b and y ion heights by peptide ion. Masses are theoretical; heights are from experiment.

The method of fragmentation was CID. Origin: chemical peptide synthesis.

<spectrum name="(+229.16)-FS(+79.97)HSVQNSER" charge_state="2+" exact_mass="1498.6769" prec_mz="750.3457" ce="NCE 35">
<mz_array>304.162 377.239 391.194 410.201 478.731 498.231 505.237 544.237 555.253 562.230 598.769 633.295 663.290 681.296 732.363 768.328 819.396 867.396 956.454 995.455 1109.498 1123.453 1325.573</mz_array>
<intensity_array>50 360 90 10 40 20 240 170 70 110 20 400 150 60 800 40 320 70 1000 80 60 70 150</intensity_array>
<ion>"y2" "b1" "y3" "y7^2" "y8^2" "b6^2" "y4" "b2" "b7^2" "y9^2" "b8^2" "y5" "b9^2" "b3" "y6" "b4" "y7" "b5" "y8" "b6" "b7" "y9" "b9"</ion>
</spectrum>

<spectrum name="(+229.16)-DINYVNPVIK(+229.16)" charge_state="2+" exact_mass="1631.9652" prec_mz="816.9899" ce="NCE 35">
<mz_array>345.197 376.276 458.281 489.360 572.324 588.428 685.481 735.387 799.524 834.456 898.592 948.499 1045.552 1061.656 1144.620 1175.699 1257.704 1288.783</mz_array>
<intensity_array>280 490 150 350 320 50 1000 600 670 530 330 860 50 210 250 270 310 130</intensity_array>
<ion>"b1" "y1" "b2" "y2" "b3" "y3" "y4" "b4" "y5" "b5" "y6" "b6" "b7" "y7" "b8" "y8" "b9" "y9"</ion>
</spectrum>

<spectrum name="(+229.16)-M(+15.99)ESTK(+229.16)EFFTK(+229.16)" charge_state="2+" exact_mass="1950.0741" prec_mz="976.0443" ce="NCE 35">
<mz_array>376.276 377.206 477.323 506.248 590.818 593.280 624.392 629.384 664.352 679.908 694.328 723.424 737.886 771.460 787.945 900.503 1051.586 1180.628 1257.761 1327.697 1358.808 1445.840 1474.765 1574.883 1575.813</mz_array>
<intensity_array>476 143 357 143 48 71 286 167 48 119 24 1000 95 810 548 952 119 333 167 286 143 381 167 167 214</intensity_array>
<ion>"y1" "b1" "y2" "b2" "b6^2" "b3" "y3" "y6^2" "b7^2" "y7^2" "b4" "y8^2" "b8^2" "y4" "y9^2" "y5" "b5" "b6" "y6" "b7" "y7" "y8" "b8" "y9" "b9"</ion>
</spectrum>

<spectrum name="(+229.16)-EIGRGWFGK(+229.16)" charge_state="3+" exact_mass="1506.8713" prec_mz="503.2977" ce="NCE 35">
<mz_array>188.642 290.686 343.213 359.213 371.724 376.276 433.297 464.764 472.297 490.287 518.798 529.318 538.298 566.809 575.340 580.366 685.419 742.441 766.445 823.466</mz_array>
<intensity_array>30 70 560 190 90 140 1000 70 90 30 100 120 80 60 880 520 10 10 70 250</intensity_array>
<ion>"y1^2" "y3^2" "b4^2" "b1" "b5^2" "y1" "y2" "b6^2" "b2" "y6^2" "y7^2" "b3" "b7^2" "b8^2" "y8^2" "y3" "b4" "b5" "y4" "y5"</ion>
</spectrum>

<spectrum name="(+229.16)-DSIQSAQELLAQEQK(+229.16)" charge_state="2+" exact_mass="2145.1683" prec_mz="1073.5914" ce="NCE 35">
<mz_array>345.197 376.276 432.229 504.334 529.824 545.313 633.377 673.372 737.409 760.404 761.435 801.438 831.441 832.473 945.557 959.500 1058.641 1088.542 1187.683 1201.626 1314.710 1315.742 1385.747 1386.779 1473.811 1513.806 1601.870 1642.849 1770.907 1801.986</mz_array>
<intensity_array>86 171 86 86 57 114 114 229 57 171 171 143 400 428 371 543 200 314 229 229 1000 514 171 114 200 86 57 57 86 29</intensity_array>
<ion>"b1" "y1" "b2" "y2" "y7^2" "b3" "y3" "b4" "y11^2" "b5" "y4" "y12^2" "b6" "y5" "y6" "b7" "y7" "b8" "y8" "b9" "b10" "y9" "b11" "y10" "y11" "b12" "y12" "b13" "b14" "y14"</ion>
</spectrum>

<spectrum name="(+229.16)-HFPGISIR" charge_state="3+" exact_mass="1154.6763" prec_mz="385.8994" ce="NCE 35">
<mz_array>175.119 257.652 306.179 321.700 334.690 367.229 375.235 395.235 488.319 514.298 545.341 642.393 668.372</mz_array>
<intensity_array>20 70 20 1000 80 280 100 70 60 390 150 140 20</intensity_array>
<ion>"y1" "b2^2" "b3^2" "y6^2" "b4^2" "b1" "y3" "y7^2" "y4" "b2" "y5" "y6" "b4"</ion>
</spectrum>